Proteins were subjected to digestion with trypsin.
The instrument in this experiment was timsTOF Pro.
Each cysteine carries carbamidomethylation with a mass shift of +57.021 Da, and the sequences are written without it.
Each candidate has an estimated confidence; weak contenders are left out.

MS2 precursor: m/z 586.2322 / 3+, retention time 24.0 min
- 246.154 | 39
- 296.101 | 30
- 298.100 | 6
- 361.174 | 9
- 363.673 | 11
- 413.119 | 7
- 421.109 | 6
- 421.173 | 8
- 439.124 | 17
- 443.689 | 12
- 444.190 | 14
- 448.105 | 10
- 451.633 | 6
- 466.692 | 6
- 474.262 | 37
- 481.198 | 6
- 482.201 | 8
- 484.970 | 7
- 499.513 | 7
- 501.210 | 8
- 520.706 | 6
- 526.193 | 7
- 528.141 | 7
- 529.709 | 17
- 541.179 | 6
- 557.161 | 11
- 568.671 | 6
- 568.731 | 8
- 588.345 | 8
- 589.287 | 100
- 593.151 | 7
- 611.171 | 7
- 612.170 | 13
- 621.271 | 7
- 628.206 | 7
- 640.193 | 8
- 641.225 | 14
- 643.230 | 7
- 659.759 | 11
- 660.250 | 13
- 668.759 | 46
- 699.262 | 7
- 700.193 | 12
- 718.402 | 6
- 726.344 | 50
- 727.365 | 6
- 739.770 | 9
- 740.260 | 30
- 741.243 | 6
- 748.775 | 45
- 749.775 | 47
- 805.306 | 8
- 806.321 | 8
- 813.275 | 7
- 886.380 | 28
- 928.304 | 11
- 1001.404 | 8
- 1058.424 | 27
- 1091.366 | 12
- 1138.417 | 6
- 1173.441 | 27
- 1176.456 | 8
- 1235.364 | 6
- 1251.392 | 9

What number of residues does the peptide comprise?
The peptide is 14 residues long.

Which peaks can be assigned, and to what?
y2: 246.154
y3: 361.174
y6 2+: 363.673
internal DCH: 413.119
internal CYD: 439.124
y7 2+: 443.689
internal DGDC: 448.105
y4: 474.262
internal HDLD: 481.198
y8 2+: 501.210
y9-H2O 2+: 520.706
y9 2+: 529.709
y5: 589.287
y11-H2O 2+: 659.759
y11-NH3 2+: 660.250
y11 2+: 668.759
b5: 699.262
y6: 726.344
y12-H2O 2+: 739.770
y12-NH3 2+: 740.260
y12 2+: 748.775
y13 2+: 805.306
y7: 886.380
y8: 1001.404
y9: 1058.424
y10: 1173.441

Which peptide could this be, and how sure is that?
* FICYDGDCHDLDAR (0.99)

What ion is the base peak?
Assignment for m/z 589.287: y5, i.e. the last 5 residues (DLDAR), charge 1+.

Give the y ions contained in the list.
y2, y3, y4, y5, y6, y7, y8, y9, y10, y11, y12 and y13.